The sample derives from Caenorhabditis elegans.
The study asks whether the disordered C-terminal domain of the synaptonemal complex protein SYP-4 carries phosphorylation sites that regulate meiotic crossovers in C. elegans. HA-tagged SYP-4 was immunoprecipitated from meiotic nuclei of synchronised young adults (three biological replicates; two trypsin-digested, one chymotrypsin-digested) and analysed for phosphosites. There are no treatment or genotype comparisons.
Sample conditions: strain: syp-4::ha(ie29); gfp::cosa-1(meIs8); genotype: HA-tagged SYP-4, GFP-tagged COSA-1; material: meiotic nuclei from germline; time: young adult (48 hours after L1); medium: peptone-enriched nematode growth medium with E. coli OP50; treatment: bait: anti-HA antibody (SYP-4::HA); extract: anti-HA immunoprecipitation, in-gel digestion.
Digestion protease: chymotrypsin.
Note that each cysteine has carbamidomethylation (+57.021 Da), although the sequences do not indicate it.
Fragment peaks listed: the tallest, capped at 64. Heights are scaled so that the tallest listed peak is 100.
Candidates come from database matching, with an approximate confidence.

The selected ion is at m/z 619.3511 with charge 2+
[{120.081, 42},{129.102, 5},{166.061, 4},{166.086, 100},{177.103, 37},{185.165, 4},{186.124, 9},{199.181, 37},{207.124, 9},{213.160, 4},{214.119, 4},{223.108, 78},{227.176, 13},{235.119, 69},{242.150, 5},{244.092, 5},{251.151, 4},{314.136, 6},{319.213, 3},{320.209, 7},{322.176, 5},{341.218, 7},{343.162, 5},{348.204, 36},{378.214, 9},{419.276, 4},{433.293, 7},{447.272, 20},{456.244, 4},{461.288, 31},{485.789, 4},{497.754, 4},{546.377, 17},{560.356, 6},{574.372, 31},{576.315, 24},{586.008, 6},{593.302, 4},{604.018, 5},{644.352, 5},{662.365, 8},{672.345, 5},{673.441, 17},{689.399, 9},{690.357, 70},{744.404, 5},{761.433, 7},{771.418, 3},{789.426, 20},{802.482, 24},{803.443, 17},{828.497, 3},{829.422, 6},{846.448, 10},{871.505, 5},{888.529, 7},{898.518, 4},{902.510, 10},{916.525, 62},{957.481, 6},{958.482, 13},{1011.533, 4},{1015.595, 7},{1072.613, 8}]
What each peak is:
m/z 120.081: immonium F
m/z 166.086: y1
m/z 185.165: internal-IV-CO
m/z 186.124: internal-NV-CO
m/z 199.181: a2
m/z 207.124: internal-PH-CO
m/z 213.160: internal-IV
m/z 214.119: internal-NV
m/z 223.108: y2
m/z 227.176: b2
m/z 235.119: internal-PH
m/z 244.092: internal-EN
m/z 251.151: internal-HI
m/z 322.176: y3
m/z 343.162: internal-VEN
m/z 348.204: internal-LPH
m/z 433.293: a4
m/z 447.272: internal-PHIV
m/z 456.244: internal-IVEN
m/z 461.288: b4
m/z 497.754: y9-NH3++
m/z 546.377: a5
m/z 574.372: b5
m/z 576.315: internal-PHIVE
m/z 673.441: b6
m/z 690.357: internal-PHIVEN
m/z 802.482: b7
m/z 888.529: a8
m/z 898.518: b8-H2O
m/z 916.525: b8
m/z 1011.533: y9
m/z 1015.595: b9
m/z 1072.613: b10
First choice: LLPHIVENVGF (0.99)
Elemental formula: C59H92N14O15; Precursor error: +0.8 ppm; Backbone bonds with an ion: 8 of 10; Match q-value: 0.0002; From protein: Large ribosomal subunit protein uL10 (rplp-0, Q93572); Protein positions: 78-88; Organism: Caenorhabditis elegans; Neutral mass: 1236.688 Da